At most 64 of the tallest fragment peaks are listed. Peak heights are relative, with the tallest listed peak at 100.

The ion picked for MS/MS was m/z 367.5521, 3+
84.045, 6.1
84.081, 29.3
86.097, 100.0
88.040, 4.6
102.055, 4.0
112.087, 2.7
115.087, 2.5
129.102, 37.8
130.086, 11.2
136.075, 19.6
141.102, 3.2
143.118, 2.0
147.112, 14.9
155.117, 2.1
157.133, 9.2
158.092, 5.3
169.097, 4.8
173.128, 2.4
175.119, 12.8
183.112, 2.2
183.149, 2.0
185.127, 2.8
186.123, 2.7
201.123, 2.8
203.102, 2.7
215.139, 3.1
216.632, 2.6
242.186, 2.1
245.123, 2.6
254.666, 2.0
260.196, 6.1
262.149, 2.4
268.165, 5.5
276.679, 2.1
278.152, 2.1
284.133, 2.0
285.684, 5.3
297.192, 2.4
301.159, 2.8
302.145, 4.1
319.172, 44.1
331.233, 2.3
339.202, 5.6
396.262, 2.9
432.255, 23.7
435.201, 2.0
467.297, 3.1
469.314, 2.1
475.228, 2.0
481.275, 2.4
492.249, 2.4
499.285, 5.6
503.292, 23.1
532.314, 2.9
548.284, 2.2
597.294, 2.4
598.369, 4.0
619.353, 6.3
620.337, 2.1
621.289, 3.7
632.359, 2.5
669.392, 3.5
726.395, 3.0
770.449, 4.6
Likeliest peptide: TTKPAVAIGSR (0.99)
Modifications: none | Intensity explained: 63% | Backbone bonds with an ion: 8 of 10 | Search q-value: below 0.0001 | Source protein: Dolichyl-phosphate beta-glucosyltransferase (ALG5, P40350) | Residues: 199-209 | Protein's organism: Saccharomyces cerevisiae | Precursor neutral mass: 1099.634 Da
Assignments:
immonium L/I	86.10
y3	319.17
immonium K-NH3	84.08
y4	432.26
y5	503.29
y1	175.12
int AI-CO	157.13
int PAVA	339.20
b5	499.29
int PAV	268.17
y1-NH3	158.09
int PA	169.10
y8	770.45
y3-NH3	302.15
b7	669.39
int PA-CO	141.10
int KPAV	396.26
y3-H2O	301.16
int AI	185.13
immonium R-NH3	112.09
b2	203.10
y4++	216.63
y2-NH3	245.12
b5-H2O	481.28
int KPA	297.19
y2	262.15

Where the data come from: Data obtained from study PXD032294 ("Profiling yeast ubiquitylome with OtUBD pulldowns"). The sample was prepared from Saccharomyces cerevisiae. Sample conditions: material: whole cell lysate, affinity pulldown eluate; medium: YPD; time: mid-exponential phase. Digestion: trypsin. Mass spectrometer: Q Exactive.